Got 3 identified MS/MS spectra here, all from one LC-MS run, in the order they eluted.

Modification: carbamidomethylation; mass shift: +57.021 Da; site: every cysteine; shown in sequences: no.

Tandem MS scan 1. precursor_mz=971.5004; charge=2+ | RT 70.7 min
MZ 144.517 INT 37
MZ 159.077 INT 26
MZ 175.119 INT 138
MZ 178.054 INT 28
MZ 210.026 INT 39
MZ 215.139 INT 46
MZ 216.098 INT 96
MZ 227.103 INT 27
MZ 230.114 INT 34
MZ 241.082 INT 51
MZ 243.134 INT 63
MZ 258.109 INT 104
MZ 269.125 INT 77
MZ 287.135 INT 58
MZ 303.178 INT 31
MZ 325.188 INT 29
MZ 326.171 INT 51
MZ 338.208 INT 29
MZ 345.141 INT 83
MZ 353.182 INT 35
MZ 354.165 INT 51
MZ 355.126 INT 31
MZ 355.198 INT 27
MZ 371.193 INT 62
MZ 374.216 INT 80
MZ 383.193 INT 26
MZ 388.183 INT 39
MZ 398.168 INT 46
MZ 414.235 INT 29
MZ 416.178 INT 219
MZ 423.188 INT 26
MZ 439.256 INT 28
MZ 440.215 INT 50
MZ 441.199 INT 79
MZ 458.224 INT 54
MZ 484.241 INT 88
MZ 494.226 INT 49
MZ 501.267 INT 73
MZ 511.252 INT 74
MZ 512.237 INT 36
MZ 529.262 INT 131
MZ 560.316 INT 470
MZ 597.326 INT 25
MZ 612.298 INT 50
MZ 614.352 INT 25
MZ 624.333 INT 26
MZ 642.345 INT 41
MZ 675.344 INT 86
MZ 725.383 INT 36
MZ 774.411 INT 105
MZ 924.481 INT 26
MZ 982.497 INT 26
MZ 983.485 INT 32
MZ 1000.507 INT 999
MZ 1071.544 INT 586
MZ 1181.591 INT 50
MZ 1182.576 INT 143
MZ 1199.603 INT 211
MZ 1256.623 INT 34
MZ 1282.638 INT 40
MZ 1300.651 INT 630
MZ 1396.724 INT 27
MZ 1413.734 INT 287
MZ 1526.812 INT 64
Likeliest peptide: ASQEILAQAPEVDSVTQR
Confidence in the match: 0.90
Other candidates: -
Formula: C81H136N24O31 | Monoisotopic mass: 1940.9803 Da | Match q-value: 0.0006
Ion assignments: 175.119 is y1, 303.178 is y2, 1300.651 is y12, 1413.734 is y13, 1526.812 is y14, 159.077 is b2, 287.135 is b3, 416.178 is b4, 529.262 is b5, 642.345 is b6, 1282.638 is y12-18, 269.125 is b3-18, 398.168 is b4-18, 511.252 is b5-18, 512.237 is b5-17, 624.333 is b6-18, 388.183 is a4, 501.267 is a5, 614.352 is a6, 326.171 is PEV internal, 345.141 is SQE internal, 353.182 is QEI-18 internal, 371.193 is QEI internal, 441.199 is PEVD internal, 458.224 is SQEI internal

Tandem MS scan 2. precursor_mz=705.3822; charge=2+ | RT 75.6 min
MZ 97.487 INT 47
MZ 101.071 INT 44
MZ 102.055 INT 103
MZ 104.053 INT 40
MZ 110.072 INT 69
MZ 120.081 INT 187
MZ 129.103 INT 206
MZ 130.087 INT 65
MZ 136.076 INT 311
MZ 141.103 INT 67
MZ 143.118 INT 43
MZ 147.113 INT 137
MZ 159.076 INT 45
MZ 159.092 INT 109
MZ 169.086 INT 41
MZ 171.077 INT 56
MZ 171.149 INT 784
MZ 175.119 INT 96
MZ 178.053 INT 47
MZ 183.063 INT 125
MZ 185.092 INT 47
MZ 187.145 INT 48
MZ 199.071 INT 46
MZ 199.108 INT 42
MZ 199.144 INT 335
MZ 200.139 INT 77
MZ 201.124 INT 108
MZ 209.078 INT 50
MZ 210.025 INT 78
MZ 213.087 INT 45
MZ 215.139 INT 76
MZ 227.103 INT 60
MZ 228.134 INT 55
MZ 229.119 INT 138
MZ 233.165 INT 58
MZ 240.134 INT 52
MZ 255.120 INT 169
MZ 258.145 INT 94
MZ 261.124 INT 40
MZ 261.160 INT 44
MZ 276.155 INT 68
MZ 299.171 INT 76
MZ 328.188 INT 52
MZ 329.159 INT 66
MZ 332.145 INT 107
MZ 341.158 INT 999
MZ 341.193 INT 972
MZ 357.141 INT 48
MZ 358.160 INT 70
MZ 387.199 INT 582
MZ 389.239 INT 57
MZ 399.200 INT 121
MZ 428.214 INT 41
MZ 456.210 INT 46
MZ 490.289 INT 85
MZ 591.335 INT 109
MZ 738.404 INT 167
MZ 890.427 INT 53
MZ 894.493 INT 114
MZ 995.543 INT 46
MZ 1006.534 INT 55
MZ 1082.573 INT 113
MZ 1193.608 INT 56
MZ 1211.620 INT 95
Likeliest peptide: VVESTGVFTTIEK
Confidence in the match: 0.99
Other candidates: -
Formula: C63H104N14O22 | Monoisotopic mass: 1408.7450 Da | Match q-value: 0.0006
Ion assignments: 147.113 is y1, 276.155 is y2, 389.239 is y3, 490.289 is y4, 591.335 is y5, 738.404 is y6, 894.493 is y8, 995.543 is y9, 1082.573 is y10, 1211.620 is y11, 199.144 is b2, 328.188 is b3, 129.103 is y1-18, 130.087 is y1-17, 258.145 is y2-18, 1193.608 is y11-18, 171.149 is a2, 102.055 is imm(E), 120.081 is imm(F)

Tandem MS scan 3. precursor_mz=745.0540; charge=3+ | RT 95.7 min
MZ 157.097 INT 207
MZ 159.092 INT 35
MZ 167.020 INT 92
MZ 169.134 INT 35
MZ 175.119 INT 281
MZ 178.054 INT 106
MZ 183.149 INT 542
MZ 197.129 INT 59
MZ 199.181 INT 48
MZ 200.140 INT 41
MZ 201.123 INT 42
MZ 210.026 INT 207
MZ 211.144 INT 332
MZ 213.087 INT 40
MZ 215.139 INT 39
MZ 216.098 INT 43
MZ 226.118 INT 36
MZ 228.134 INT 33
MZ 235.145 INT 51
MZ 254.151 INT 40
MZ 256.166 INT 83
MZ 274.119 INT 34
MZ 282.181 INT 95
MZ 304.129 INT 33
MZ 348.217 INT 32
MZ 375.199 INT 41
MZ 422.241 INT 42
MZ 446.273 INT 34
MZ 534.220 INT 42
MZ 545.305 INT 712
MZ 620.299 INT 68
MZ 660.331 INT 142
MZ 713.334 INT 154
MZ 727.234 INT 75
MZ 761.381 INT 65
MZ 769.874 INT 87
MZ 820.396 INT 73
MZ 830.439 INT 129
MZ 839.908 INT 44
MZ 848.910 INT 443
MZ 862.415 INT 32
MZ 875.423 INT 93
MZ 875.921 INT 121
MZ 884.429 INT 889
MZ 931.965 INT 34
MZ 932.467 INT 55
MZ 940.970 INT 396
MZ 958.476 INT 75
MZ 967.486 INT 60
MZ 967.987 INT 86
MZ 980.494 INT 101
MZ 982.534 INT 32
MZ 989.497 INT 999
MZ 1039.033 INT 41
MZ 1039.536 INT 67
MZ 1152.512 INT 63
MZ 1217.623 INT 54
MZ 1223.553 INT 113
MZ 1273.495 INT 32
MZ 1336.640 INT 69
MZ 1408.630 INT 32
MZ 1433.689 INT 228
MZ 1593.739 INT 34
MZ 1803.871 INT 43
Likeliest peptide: GVVPLAGTIGEGTTQGLDGLAER with a sodium ion in place of a proton (+21.982 Da) (unlocalised)
Confidence in the match: 0.90
Other candidates: -
Ion assignments: 175.119 is y1, 375.199 is y3, 545.305 is y5, 660.331 is y6, 830.439 is y8, 1217.623 is y12, 713.334 is y14^2, 769.874 is y15^2, 820.396 is y16^2, 848.910 is y17^2, 884.429 is y18^2, 940.970 is y19^2, 989.497 is y20^2, 1039.033 is y21^2, 157.097 is b2, 256.166 is b3, 1408.630 is y14-17, 839.908 is y17-18^2, 875.423 is y18-18^2, 875.921 is y18-17^2, 931.965 is y19-18^2, 980.494 is y20-18^2, 169.134 is VP-28 internal, 183.149 is PL-28 internal, 197.129 is VP internal, 211.144 is PL internal, 215.139 is TI internal, 282.181 is PLA internal, 932.467 is y19-18^2 isotope, 1039.536 is y21^2 isotope

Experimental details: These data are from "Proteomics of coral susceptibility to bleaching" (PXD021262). The sample: organism: Montipora capitata; material: coral tissue and skeletal matrix. Protease: trypsin. The measurements used Q Exactive as the mass spectrometer and HCD for fragmentation.